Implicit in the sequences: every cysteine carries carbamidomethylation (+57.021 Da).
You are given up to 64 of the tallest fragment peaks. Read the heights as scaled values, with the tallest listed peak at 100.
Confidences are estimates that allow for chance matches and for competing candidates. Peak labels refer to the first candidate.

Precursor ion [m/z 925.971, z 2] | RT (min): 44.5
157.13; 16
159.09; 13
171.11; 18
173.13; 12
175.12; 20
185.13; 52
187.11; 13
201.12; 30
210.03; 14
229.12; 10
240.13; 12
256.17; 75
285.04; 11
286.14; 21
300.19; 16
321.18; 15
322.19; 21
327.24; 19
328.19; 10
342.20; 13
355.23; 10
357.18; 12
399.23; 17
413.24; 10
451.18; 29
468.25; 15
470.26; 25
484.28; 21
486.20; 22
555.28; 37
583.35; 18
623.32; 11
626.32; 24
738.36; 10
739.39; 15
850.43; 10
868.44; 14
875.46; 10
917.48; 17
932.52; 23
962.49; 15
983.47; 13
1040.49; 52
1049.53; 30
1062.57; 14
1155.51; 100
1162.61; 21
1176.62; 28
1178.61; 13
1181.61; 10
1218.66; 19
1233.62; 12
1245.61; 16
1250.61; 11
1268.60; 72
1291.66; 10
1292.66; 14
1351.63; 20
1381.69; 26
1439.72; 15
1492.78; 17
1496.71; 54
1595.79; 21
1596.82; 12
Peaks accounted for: [(321.18, "y3"), (468.25, "y4"), (555.28, "y5"), (626.32, "y6"), (739.39, "y7"), (868.44, "y8"), (983.47, "y9"), (1040.49, "y10"), (1155.51, "y11"), (1268.60, "y12"), (1381.69, "y13"), (1496.71, "y14"), (1595.79, "y15"), (185.13, "b2"), (256.17, "b3"), (355.23, "b4"), (470.26, "b5"), (583.35, "b6"), (850.43, "y8-H2O"), (1250.61, "y12-H2O"), (157.13, "a2"), (327.24, "a4"), (171.11, "int AV"), (201.12, "int DL-CO"), (229.12, "int DL"), (286.14, "int AVD"), (328.19, "int VDL"), (342.20, "int DLL"), (357.18, "int AAVD"), (399.23, "int AVDL")]
Best candidate: LAAVDLLDGDELASFSSK
Estimated probability: 99%
Alternative assignments: none
Share of listed intensity explained: 60%
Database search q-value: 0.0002

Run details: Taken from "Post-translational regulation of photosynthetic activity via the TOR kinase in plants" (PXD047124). Source organism: Nicotiana benthamiana. Recorded for this sample: material: leaf; treatment: biotin labelling; time: 2 h; extract: streptavidin enrichment of biotinylated proteins. Protease: trypsin. Acquisition details: instrument Q Exactive, fragmentation HCD.